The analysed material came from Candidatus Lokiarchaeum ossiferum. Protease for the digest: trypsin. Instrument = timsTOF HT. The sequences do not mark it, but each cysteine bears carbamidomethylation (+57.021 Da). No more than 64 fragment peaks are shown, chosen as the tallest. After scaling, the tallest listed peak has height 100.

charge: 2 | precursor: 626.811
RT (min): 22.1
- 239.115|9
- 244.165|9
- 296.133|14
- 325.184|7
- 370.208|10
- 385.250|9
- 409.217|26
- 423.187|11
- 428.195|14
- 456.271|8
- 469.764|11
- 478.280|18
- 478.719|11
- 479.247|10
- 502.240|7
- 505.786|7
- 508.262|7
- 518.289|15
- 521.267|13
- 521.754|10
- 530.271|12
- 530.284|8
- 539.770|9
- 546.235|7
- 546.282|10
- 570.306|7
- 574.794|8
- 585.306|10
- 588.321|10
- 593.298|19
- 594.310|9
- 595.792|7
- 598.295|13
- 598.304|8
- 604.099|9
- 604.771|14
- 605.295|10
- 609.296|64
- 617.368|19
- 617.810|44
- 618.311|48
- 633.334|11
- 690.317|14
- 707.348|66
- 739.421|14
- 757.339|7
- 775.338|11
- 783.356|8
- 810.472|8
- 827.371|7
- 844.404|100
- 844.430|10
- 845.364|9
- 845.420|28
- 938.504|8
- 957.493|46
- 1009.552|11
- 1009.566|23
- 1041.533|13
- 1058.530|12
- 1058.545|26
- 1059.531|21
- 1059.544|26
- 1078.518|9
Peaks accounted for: 478.280: y4 | 593.298: y5 +D | 707.348: y6 +N | 844.404: y7 +H | 957.493: y8 +L | 479.247: y8++ | 1058.545: y9 +T | 598.304: y10++ +H | 296.133: b3 +GHT | 409.217: b4 +L | 546.282: b5 +H | 775.338: b7 +ND | 1078.518: b10 +FGV | 690.317: y6-NH3 | 827.371: y7-NH3 | 521.267: y9-NH3++ | 757.339: b7-H2O | 617.810: precursor-H2O++ | 618.311: precursor-NH3++ | 239.115: HT internal | 1059.544: y9 13C
Shortlist:
* GHTLHNDFGVR | firm
Cleavages seen: 8 of 10; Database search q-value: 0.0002; Measured neutral mass: 1251.607 Da; Residues the ladder does not order: F8-V10